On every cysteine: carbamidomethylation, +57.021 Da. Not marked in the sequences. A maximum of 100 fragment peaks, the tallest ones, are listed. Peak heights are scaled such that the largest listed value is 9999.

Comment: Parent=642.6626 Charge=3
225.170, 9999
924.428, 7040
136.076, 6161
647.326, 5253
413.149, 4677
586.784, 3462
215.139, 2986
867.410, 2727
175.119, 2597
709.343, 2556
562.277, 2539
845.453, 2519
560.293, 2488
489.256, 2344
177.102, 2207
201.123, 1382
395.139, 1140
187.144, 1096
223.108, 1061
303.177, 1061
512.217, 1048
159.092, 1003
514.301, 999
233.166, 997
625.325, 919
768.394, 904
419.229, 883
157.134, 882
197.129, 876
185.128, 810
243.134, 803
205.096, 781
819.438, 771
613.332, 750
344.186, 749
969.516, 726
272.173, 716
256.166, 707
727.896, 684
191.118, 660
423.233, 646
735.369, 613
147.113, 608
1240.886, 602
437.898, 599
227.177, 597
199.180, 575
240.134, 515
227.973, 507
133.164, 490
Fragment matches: [(136.08, "Imm-Y"), (159.09, "Imm-W"), (175.12, "y1"), (177.10, "a2"), (187.14, "int LT-CO"), (197.13, "int LT-H2O"), (199.18, "int IL-CO"), (205.10, "b2"), (215.14, "int LT"), (227.18, "int IL"), (243.13, "int LE"), (303.18, "y2"), (419.23, "b4"), (489.26, "y3"), (514.30, "b5-H2O"), (560.29, "y4"), (647.33, "y5"), (867.41, "y7"), (924.43, "y8")]
Best candidate: GFLTILEDIGGYSAWQR
Posterior probability: 0.99
Elemental formula: C89H132N22O26
From protein: PH domain-containing protein (NEMVEDRAFT_v1g240155, A7RRG1)
Position in protein: 870-886
Species: Nematostella vectensis
Precursor neutral mass: 1924.966 Da

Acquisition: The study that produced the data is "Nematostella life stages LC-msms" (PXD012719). Source organism: Nematostella vectensis. Protein cleavage by trypsin. Instrument for these spectra: Q Exactive. Note that fragments of known charge are reported as if singly charged.